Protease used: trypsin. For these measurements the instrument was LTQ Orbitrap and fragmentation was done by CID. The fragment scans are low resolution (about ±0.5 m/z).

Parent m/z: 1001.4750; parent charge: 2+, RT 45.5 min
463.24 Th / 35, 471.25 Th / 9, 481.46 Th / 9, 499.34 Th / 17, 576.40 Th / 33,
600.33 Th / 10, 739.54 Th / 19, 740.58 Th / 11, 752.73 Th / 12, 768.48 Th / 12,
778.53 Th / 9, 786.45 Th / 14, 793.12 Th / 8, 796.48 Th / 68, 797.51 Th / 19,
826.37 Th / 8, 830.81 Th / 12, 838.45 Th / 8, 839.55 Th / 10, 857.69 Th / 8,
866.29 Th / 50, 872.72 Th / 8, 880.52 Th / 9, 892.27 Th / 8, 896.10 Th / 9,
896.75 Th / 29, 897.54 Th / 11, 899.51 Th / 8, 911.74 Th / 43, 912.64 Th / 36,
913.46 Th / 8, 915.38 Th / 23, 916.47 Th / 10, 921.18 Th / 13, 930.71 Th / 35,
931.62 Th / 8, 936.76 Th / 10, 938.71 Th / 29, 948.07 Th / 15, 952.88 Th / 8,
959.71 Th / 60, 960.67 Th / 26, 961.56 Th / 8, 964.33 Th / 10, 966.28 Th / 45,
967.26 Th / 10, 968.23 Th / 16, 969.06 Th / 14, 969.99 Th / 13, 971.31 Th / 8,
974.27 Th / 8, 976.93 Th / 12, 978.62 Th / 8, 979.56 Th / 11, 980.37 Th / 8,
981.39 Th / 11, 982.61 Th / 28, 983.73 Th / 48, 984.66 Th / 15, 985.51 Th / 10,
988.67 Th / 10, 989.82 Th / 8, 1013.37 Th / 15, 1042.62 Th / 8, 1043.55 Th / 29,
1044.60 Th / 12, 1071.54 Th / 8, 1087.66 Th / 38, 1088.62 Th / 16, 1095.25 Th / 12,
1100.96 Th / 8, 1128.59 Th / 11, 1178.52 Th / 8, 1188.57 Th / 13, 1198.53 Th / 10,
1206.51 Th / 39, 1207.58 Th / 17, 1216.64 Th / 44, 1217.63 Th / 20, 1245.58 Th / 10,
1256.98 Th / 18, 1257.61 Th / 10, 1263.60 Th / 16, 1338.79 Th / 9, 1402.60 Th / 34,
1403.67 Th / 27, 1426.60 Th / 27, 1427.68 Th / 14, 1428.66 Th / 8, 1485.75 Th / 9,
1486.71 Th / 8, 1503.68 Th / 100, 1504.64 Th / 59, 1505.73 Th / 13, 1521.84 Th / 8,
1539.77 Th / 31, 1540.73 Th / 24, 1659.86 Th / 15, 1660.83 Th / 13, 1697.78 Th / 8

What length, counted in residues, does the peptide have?
Residue count: 19.

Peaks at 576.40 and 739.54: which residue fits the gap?
The match is tyrosine (Y): gap 163.14, residue mass 163.06.

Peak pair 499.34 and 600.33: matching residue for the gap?
Gap: 100.99 | Match: threonine (T) | Residue mass: 101.05

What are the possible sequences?
AAEAGVTE(cam)EQYGYLGTSAK
Estimated confidence: 0.90

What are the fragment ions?
463.24 is y5, 471.25 is a6 or y9-H2O^2, 499.34 is b6, 576.40 is y6, 600.33 is b7, 739.54 is y7, 740.58 is y7 13C, 768.48 is b8-H2O, 778.53 is y8-H2O, 786.45 is b8, 793.12 is y14-H2O^2, 796.48 is y8, 797.51 is y8 13C, 866.29 is y16^2, 915.38 is b9, 916.47 is b9 13C, 930.71 is y17^2, 959.71 is y9, 960.67 is y9 13C, 966.28 is y18^2, 1043.55 is b10, 1044.60 is b10 13C, 1087.66 is y10, 1088.62 is y10 13C, 1188.57 is b11-H2O, 1206.51 is b11, 1207.58 is b11 13C, 1216.64 is y11, 1217.63 is y11 13C, 1245.58 is b12-H2O, 1263.60 is b12, 1402.60 is y12, 1403.67 is y12 13C, 1426.60 is b13, 1427.68 is b13 13C, 1485.75 is y13-H2O, 1503.68 is y13, 1504.64 is y13 13C, 1539.77 is b14, 1540.73 is b14 13C, 1659.86 is y15, 1660.83 is y15 13C, 1697.78 is b16

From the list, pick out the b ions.
b6, b7, b8, b9, b10, b11, b12, b13, b14 and b16.

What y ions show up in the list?
y5, y6, y7, y8, y9, y10, y11, y12, y13, y15, y16, y17 and y18.

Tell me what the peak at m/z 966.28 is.
Ion y18^2 is the peak at m/z 966.28: the last 18 residues (AEAGVTEEQYGYLGTSAK), charge 2+.

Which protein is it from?
Microtubule-associated protein 1B (Map1b, P14873), residues 1049 to 1067.